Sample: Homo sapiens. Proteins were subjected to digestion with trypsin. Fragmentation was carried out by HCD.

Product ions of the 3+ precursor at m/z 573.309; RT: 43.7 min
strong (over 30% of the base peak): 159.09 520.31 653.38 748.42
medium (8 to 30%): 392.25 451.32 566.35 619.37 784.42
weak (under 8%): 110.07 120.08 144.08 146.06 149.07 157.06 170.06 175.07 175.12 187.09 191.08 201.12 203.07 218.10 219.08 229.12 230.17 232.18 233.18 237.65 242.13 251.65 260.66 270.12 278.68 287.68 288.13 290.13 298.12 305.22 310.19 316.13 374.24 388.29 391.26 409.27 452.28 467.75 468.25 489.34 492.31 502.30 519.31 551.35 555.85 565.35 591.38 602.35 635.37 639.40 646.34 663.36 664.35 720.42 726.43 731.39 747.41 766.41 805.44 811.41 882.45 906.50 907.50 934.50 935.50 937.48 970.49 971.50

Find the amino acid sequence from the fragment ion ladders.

At charge 3+, a precursor m/z of 573.309 gives a neutral mass of 1716.905 Da.

From the C-terminus, the y series, with water plus one proton (19.018) as its origin:
y1 451.32: +432.30 = K(+304.21)
y2 566.35: +115.03 = D
y3 653.38: +87.03 = S
y4 784.42: +131.04 = M
y5 970.49: +186.07 = W
Going from the last y ion to the whole peptide (MH+): 747.42 = a gap of unknown composition

b ladder from the N-terminus, baseline proton = 1.007:
b1 392.25: +391.24 = S with the terminal +304.21
b2 520.31: +128.06 = Q
b3 619.37: +99.06 = V
b4 748.42: +129.05 = E
b5 934.50: +186.08 = W

This spectrum was matched to (tmtpro)-SQVEWMSDK(tmtpro), which has a computed mass of 1716.900 Da.

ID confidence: 0.99
Labelled peaks: imm W 159.09 | int SD-CO 175.07 | int MS-CO 191.08 | int VE-CO 201.12 | int SD 203.07 | int MS 219.08 | int VE 229.12 | int EW-CO 288.13 | int EW-H2O 298.12 | cleaved tag 305.22 | int EW 316.13 | b1 392.25 | y1 451.32 | a2 492.31 | b2-H2O 502.30 | b2 520.31 | y2 566.35 | a3 591.38 | b3-NH3 602.35 | b3 619.37 | y3-H2O 635.37 | y3 653.38 | a4 720.42 | b4-NH3 731.39 | b4 748.42 | y4-H2O 766.41 | y4 784.42 | a5 906.50 | a5 M+1 907.50 | b5 934.50 | y5 970.49 | y5 M+1 971.50